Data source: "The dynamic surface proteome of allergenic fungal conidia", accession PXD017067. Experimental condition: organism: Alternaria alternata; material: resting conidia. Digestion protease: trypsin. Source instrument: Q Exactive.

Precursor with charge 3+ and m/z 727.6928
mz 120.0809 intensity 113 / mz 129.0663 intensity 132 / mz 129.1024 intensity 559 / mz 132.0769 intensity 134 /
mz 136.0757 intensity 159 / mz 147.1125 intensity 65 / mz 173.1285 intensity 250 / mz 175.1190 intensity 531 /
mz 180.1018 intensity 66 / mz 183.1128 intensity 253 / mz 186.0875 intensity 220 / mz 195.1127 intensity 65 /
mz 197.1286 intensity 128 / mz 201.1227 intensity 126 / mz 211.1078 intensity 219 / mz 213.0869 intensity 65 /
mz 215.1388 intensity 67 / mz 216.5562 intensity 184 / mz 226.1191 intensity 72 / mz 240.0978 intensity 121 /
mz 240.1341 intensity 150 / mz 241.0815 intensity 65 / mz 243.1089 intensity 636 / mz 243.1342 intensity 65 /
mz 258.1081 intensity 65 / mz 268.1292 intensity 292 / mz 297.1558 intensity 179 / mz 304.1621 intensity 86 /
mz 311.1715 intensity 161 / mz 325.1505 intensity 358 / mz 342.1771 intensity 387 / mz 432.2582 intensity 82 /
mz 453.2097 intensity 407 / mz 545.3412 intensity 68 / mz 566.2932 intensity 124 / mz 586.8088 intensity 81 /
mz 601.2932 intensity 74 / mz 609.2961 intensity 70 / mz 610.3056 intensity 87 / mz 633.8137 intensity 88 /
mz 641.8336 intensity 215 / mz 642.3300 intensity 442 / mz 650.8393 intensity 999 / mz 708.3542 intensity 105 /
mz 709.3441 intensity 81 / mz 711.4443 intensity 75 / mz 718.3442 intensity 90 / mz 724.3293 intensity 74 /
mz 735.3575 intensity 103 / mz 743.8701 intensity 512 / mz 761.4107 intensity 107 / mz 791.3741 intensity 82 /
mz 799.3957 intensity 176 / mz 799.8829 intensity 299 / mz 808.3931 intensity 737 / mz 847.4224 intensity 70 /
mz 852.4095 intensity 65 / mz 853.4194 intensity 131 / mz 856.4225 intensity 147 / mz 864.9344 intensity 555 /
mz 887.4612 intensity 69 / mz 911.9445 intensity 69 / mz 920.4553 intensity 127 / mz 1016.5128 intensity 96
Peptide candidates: {"[-17.0265]-QVGGQLEADQRENNNLKER": "firm"}
Mods: cyclisation to pyroglutamate on the N-terminus | Molecular formula: C88H145N31O34 | Calculated mass: 2180.0570 Da | Error: -0.2 ppm | Matched intensity: 69% | Bond coverage: 15 of 18 | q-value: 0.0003 | Stretches of unproven order: Q1-V2
Annotation: 650.8393 [y10++], 808.3931 [y13++], 243.1089 [GGQ internal], 864.9344 [y14++], 175.1190 [y1+], 743.8701 [y12++], 642.3300 [y10-NH3++], 453.2097 [b5+], 342.1771 [NNL internal], 325.1505 [b4+], 799.8829 [y13-NH3++], 268.1292 [b3+], 183.1128 [a2+], 186.0875 [GQ internal], 211.1078 [b2+], 641.8336 [y10-H2O++], 297.1558 [a4+], 240.1341 [a3+], 856.4225 [y14-NH3++], 920.4553 [y15-NH3++], 566.2932 [b6+], 708.3542 [y11++], 735.3575 [y12-NH3++], 1016.5128 [y8+], 304.1621 [y2+], 432.2582 [y3+], 586.8088 [y9++], 887.4612 [y7+], 545.3412 [y4+], 215.1388 [LE-CO internal], 243.1342 [LE internal]